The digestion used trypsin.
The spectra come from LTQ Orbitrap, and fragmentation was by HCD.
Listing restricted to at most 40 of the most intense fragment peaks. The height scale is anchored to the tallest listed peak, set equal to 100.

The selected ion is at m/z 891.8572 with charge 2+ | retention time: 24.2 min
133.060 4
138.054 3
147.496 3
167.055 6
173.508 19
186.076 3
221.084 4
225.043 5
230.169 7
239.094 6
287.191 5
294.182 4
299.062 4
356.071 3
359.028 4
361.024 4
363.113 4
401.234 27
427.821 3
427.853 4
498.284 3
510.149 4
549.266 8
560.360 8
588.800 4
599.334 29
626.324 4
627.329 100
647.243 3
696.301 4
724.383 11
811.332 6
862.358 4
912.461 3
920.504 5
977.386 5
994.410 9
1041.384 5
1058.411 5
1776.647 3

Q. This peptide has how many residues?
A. Peptide length = 14 residues.

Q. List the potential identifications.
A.
* (tmt)-GNPEPPVS(ph)GEM(ox)DDN (99%)

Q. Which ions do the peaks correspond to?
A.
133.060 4 y1
138.054 3 ?
147.496 3 ?
167.055 6 ?
173.508 19 ?
186.076 3 ?
221.084 4 ?
225.043 5 ?
230.169 7 tag ion
239.094 6 ?
287.191 5 b1
294.182 4 internal PPV
299.062 4 ?
356.071 3 ?
359.028 4 ?
361.024 4 ?
363.113 4 y3
401.234 27 b2
427.821 3 ?
427.853 4 ?
498.284 3 b3
510.149 4 y4
549.266 8 ?
560.360 8 ?
588.800 4 ?
599.334 29 a4
626.324 4 ?
627.329 100 b4
647.243 3 internal PPVS(ph)GE
696.301 4 ?
724.383 11 b5
811.332 6 ?
862.358 4 ?
912.461 3 ?
920.504 5 b7
977.386 5 ?
994.410 9 ?
1041.384 5 ?
1058.411 5 y10-H3PO4
1776.647 3 ?

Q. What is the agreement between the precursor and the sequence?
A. Expected m/z 891.8582; deviation -1.1 ppm.